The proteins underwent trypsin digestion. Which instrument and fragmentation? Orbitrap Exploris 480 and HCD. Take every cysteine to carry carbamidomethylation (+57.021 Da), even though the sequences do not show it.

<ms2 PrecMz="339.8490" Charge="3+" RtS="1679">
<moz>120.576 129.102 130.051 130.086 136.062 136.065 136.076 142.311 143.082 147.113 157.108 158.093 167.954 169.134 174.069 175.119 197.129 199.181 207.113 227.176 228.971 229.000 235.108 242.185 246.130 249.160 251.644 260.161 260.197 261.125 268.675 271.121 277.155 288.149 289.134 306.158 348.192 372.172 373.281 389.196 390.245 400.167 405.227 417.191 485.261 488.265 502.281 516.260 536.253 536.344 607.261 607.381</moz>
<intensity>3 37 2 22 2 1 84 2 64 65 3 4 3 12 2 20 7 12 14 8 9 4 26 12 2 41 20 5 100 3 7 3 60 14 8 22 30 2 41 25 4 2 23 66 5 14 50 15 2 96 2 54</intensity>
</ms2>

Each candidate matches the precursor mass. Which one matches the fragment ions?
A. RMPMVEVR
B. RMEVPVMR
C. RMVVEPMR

B
Matched b and y ions by option: 2 for A, 8 for B and 3 for C.

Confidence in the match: 99%
Marked peaks:
136.065	b2-NH3++
157.108	y1-H2O
158.093	y1-NH3
175.119	y1
251.644	y4++
271.121	b2-NH3
288.149	b2
289.134	y2-NH3
306.158	y2
389.196	a3
400.167	b3-NH3
405.227	y3
417.191	b3
488.265	a4
502.281	y4
516.260	b4